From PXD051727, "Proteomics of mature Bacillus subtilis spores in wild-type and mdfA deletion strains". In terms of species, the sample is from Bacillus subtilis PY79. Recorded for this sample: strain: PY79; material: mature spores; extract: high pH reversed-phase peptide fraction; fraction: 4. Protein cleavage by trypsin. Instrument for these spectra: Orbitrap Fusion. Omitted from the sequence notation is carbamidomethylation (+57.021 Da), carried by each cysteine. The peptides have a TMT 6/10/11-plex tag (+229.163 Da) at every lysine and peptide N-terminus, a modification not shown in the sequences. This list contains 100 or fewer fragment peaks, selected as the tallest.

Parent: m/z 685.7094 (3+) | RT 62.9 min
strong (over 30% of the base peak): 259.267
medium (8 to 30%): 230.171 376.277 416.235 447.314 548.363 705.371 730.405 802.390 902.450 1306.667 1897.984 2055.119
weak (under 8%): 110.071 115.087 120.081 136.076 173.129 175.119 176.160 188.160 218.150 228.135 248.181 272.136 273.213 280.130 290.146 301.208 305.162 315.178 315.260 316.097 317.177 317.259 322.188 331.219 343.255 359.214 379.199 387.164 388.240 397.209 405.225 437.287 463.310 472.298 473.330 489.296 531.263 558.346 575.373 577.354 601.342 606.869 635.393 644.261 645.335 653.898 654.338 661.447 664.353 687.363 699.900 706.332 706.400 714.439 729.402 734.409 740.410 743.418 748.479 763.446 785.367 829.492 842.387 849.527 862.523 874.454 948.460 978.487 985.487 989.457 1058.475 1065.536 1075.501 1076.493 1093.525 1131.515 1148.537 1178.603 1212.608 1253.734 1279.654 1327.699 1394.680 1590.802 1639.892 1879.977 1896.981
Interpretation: ADDRN[+0.9840]GFSITSLTAK
Probability: 0.99
Could also be: none
Formula: C83[13C]8H149N21[15N]2O30
Explained intensity: 33%
Cleavages seen: 12 of 14
Protein: Uncharacterized HTH-type transcriptional regulator YdhC (ydhC, O05494)
Position in protein: 66-80
Observed mass: 2054.106 Da
Stretches of unproven order: G6-S8
Fragment ions: cleaved tag 230.171 | b5 802.390 | precursor 2055.119 | y1 376.277 | y3 548.363 | b2 416.235 | y2 447.314 | b3 531.263 | immonium F 120.081 | y10 1253.734 | y5 748.479 | y6 849.527 | b6-NH3 842.387 | b8 1093.525 | b4 687.363 | y13 1639.892 | b11 1394.680 | b1 301.208 | y4 661.447 | b8-NH3 1076.493 | b5-NH3 785.367 | b8-H2O 1075.501 | b7-NH3 989.457 | DDR internal 387.164 | b13-H2O 1590.802 | a1 273.213 | a2 388.240